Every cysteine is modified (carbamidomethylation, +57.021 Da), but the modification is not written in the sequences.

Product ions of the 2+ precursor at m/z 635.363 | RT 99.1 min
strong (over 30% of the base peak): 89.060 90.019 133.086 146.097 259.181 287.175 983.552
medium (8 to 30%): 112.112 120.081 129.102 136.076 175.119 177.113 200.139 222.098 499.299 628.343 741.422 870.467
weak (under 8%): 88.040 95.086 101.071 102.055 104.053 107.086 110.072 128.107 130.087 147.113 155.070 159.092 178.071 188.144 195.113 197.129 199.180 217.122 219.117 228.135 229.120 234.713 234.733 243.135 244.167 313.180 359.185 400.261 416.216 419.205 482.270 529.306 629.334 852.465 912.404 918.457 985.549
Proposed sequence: [Delta:H(2)C(2)]-LFLELEPQVR [85%]
Matched intensity: 54%; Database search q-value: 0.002; Order taken from the database: L1-F2, P7-V9
What each peak is:
mz,ion
101.071,Imm-Q
102.055,Imm-E
112.112,a1
120.081,Imm-F
175.119,y1
200.139,int. QV-CO
228.135,int. QV
243.135,int. LE
259.181,a2
287.175,b2
400.261,b3
482.270,y4-NH3
499.299,y4
529.306,b4
628.343,y5
741.422,y6
852.465,y7-H2O
870.467,y7
983.552,y8

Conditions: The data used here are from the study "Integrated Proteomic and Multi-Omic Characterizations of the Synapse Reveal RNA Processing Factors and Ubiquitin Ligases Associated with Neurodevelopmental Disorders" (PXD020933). The study covers Homo sapiens and Mus musculus. Recorded for this sample: strain: hiPSC-derived induced neurons; material: induced neurons; time: 3 weeks; extract: postsynaptic density fraction. Digestion enzyme: trypsin. Which instrument and fragmentation? Q Exactive and HCD.